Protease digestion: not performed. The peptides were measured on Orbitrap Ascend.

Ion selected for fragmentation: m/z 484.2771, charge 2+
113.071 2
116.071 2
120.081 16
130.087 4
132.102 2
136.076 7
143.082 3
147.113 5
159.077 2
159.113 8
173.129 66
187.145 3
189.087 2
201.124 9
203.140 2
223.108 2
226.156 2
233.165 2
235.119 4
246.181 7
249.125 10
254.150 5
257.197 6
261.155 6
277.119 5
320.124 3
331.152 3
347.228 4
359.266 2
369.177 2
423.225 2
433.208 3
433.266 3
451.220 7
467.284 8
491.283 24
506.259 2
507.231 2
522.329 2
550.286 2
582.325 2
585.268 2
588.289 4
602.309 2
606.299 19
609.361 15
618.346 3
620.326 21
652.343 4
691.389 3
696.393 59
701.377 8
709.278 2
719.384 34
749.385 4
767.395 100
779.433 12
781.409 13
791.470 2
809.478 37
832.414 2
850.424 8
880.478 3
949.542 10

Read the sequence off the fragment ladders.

Precursor neutral mass is 966.540 Da (m/z 484.2771, charge state 2+).

y series, C-terminal residue first, counted from water plus a proton (19.018):
y1 147.113: +128.095 = K
y2 246.181: +99.068 = V
y3 359.266: +113.085 = L/I
y4 522.329: +163.063 = Y
y5 609.361: +87.032 = S
y6 696.393: +87.032 = S
y7 809.478: +113.085 = L/I
Gap between the last y ion and the whole peptide (MH+): 158.07 = maybe A + S, or G + T; order not shown

Reading, N- to C-terminus: {158.07}LSSYLVK (unresolved stretches are given as masses). L stands for leucine or isoleucine, which have the same mass.

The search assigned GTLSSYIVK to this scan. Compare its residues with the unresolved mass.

The gap of 158.07 is GT, calculated 158.069.
Whole peptide: calculated 966.539 Da, measured 966.540.

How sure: confident, 99%
Annotation:
130.087  y1-NH3+
136.076  Y immonium
147.113  y1+
159.077  b2+
246.181  y2+
254.150  b3-H2O+
359.266  y3+
451.220  int(LSSY)
522.329  y4+
609.361  y5+
696.393  y6+
791.470  y7-H2O+
809.478  y7+